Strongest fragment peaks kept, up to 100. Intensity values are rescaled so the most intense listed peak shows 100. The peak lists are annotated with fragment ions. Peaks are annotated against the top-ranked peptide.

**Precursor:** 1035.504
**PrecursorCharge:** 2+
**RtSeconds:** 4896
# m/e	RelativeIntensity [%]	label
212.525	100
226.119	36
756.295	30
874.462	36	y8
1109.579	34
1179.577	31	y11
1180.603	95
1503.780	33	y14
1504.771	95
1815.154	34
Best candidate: ATFC[Carbamidomethyl]SPQVASFGLTEQQAK
Chance of being right: 60%

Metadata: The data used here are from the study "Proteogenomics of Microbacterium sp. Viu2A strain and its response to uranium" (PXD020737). The sample comes from Microbacterium sp. The sample: strain: Viu2A. Protease: trypsin. The measurements were made on Q Exactive HF.